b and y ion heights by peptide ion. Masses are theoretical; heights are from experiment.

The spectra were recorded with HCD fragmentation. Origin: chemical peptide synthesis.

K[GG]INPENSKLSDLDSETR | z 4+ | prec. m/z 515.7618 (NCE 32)
175.119;10.0 y1
235.640;2.0 b3²⁺
246.624;9.0 y4²⁺
276.167;61.0 y2
304.138;2.0 y5²⁺
348.687;1.0 b5²⁺
356.229;27.0 b2
405.209;29.0 y3
470.272;76.0 b3
492.241;100.0 y4
530.925;7.0 y14³⁺
567.325;12.0 b4
569.814;4.0 b9²⁺
582.299;7.0 y10²⁺
607.268;79.0 y5
613.330;3.0 b10²⁺
625.815;4.0 y11²⁺
670.844;32.0 b11²⁺
682.836;19.0 y12²⁺
696.367;5.0 b5
720.352;10.0 y6
727.386;4.0 b12²⁺
747.358;4.0 y13²⁺
784.899;3.0 b13²⁺
795.884;10.0 y14²⁺
810.410;3.0 b6
835.379;9.0 y7
897.442;3.0 b7
922.411;20.0 y8
1025.537;2.0 b8
1035.495;16.0 y9
1163.590;1.0 y10

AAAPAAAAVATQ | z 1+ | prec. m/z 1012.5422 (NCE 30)
147.076;8.0 y1
214.119;12.0 b3
248.124;14.0 y2
311.171;66.0 b4
382.208;100.0 b5
453.246;94.0 b6
524.283;98.0 b7
595.320;100.0 b8
694.388;69.0 b9
765.425;23.0 b10
799.431;10.0 y9

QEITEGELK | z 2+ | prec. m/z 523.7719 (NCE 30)
147.113;37.0 y1
258.108;15.0 b2
260.197;34.0 y2
338.679;3.0 y6²⁺
371.193;4.0 b3
395.221;3.0 y7²⁺
446.261;37.0 y4
575.304;35.0 y5
676.351;100.0 y6
789.435;48.0 y7
918.478;8.0 y8

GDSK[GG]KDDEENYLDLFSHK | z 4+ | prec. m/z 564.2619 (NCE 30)
147.113;4.0 y1
173.056;9.0 b2
259.640;3.0 y4²⁺
260.088;2.0 b3
284.172;14.0 y2
316.182;13.0 y5²⁺
371.204;25.0 y3
373.695;8.0 y6²⁺
430.237;5.0 y7²⁺
495.212;2.0 b8²⁺
502.226;4.0 b4
511.769;5.0 y8²⁺
518.272;46.0 y4
559.733;12.0 b9²⁺
568.790;4.0 y9²⁺
616.755;36.0 b10²⁺
631.356;27.0 y5
633.312;2.0 y10²⁺
694.664;7.0 y16³⁺
698.287;31.0 b11²⁺
745.348;2.0 b6
746.383;100.0 y6
754.829;2.0 b12²⁺
755.346;8.0 y12²⁺
812.342;11.0 b13²⁺
859.467;20.0 y7
876.907;4.0 y14²⁺
989.417;3.0 b8
1022.531;3.0 y8
1118.460;4.0 b9
1232.503;4.0 b10

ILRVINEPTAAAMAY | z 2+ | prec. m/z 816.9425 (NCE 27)
182.081;14.0 y1
253.118;31.0 y2
383.277;6.0 b3
384.159;11.0 y3
455.196;3.0 y4
468.287;4.0 b8²⁺
482.345;2.0 b4
518.811;13.0 b9²⁺
526.233;1.0 y5
554.330;42.0 b10²⁺
589.848;100.0 b11²⁺
595.429;9.0 b5
625.367;78.0 b12²⁺
690.887;11.0 b13²⁺
709.472;8.0 b6
726.406;8.0 b14²⁺
795.371;7.0 y8
838.515;30.0 b7
935.567;2.0 b8
1036.615;7.0 b9
1107.652;12.0 b10
1178.689;22.0 b11
1249.726;45.0 b12
1380.767;12.0 b13
1451.804;2.0 b14

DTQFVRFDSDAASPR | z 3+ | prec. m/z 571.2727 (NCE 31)
175.119;6.0 y1
217.082;13.0 b2
272.172;5.0 y2
345.140;7.0 b3
359.204;13.0 y3
430.241;22.0 y4
492.209;4.0 b4
501.278;23.0 y5
561.270;24.0 y10²⁺
610.805;42.0 y11²⁺
616.305;9.0 y6
684.339;100.0 y12²⁺
703.337;11.0 y7
747.378;2.0 b6
748.368;60.0 y13²⁺
818.364;3.0 y8
894.447;1.0 b7
965.432;3.0 y9
1009.474;2.0 b8
1211.533;2.0 b10

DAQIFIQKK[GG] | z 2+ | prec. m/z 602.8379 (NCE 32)
187.071;35.0 b2
261.156;23.0 y1
315.130;86.0 b3
389.251;46.0 y2
428.214;19.0 b4
517.309;36.0 y3
575.282;8.0 b5
630.393;46.0 y4
777.462;100.0 y5
890.546;42.0 y6
1018.604;3.0 y7

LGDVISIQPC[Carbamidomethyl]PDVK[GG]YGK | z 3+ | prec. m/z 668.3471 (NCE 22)
147.113;2.0 y1
171.113;8.0 b2
204.134;4.0 y2
286.140;30.0 b3
367.198;6.0 y3
385.208;40.0 b4
460.745;14.0 y7²⁺
498.292;29.0 b5
540.761;3.0 y8²⁺
585.324;15.0 b6
589.287;100.0 y9²⁺
609.336;8.0 y4
653.316;26.0 y10²⁺
698.408;9.0 b7
708.404;4.0 y5
709.858;9.0 y11²⁺
753.375;53.0 y12²⁺
809.917;71.0 y13²⁺
823.431;2.0 y6
826.467;17.0 b8
859.451;10.0 y14²⁺
916.964;15.0 y15²⁺
920.484;55.0 y7
923.520;1.0 b9
945.475;26.0 y16²⁺
1080.514;4.0 y8
1083.550;2.0 b10
1177.567;79.0 y9
1305.626;3.0 y10

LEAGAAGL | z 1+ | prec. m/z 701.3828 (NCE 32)
132.102;11.0 y1
189.123;33.0 y2
243.134;100.0 b2
260.160;59.0 y3
314.171;43.0 b3
331.198;17.0 y4
371.193;41.0 b4
388.219;12.0 y5
442.230;57.0 b5
459.256;41.0 y6
513.267;31.0 b6
570.288;11.0 b7

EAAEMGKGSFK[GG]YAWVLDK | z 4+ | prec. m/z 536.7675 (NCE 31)
147.113;33.0 y1
201.087;74.0 b2
237.650;6.0 y4²⁺
262.140;57.0 y2
272.124;3.0 b3
330.689;9.0 y5²⁺
375.224;91.0 y3
447.740;6.0 y7²⁺
474.292;85.0 y4
519.280;5.0 y12³⁺
538.288;4.0 y13³⁺
568.809;16.0 y8²⁺
581.968;16.0 y14³⁺
642.343;11.0 y9²⁺
648.661;4.0 y16³⁺
660.372;100.0 y5
685.859;3.0 y10²⁺
714.370;7.0 y11²⁺
731.409;71.0 y6
778.417;10.0 y12²⁺
806.928;32.0 y13²⁺
872.448;28.0 y14²⁺
894.472;57.0 y7
936.969;8.0 y15²⁺
1008.445;7.0 b10

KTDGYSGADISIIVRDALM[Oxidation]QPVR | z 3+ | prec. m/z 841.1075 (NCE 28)
345.177;50.0 b3
565.262;25.0 b5
813.972;50.0 y14²⁺
935.514;50.0 y17²⁺
979.030;100.0 y18²⁺
1089.073;75.0 y20²⁺
1146.586;100.0 y21²⁺
1197.110;100.0 y22²⁺

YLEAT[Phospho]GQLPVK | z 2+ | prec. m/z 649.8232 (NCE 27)
147.113;21.0 y1
246.181;6.0 y2
277.155;100.0 b2
343.234;86.0 y3
406.197;33.0 b3
456.318;30.0 y4
477.234;9.0 b4
511.750;12.0 y9²⁺
568.292;19.0 y10²⁺
584.377;8.0 y5
641.398;38.0 y6
822.412;19.0 y7
843.328;7.0 b7
893.449;35.0 y8
956.412;7.0 b8
1022.492;70.0 y9
1135.576;13.0 y10

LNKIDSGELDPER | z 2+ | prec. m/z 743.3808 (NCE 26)
175.119;8.0 y1
228.134;13.0 b2
356.229;25.0 b3
401.214;100.0 y3
469.313;38.0 b4
516.241;7.0 y4
584.340;15.0 b5
629.325;8.0 y5
629.817;56.0 y11²⁺
671.372;5.0 b6
686.839;23.0 y12²⁺
728.394;1.0 b7
758.368;4.0 y6
815.389;13.0 y7
857.436;4.0 b8
902.421;25.0 y8
970.520;2.0 b9
1017.448;62.0 y9
1085.547;25.0 b10
1130.532;39.0 y10
1258.627;6.0 y11
1311.643;1.0 b12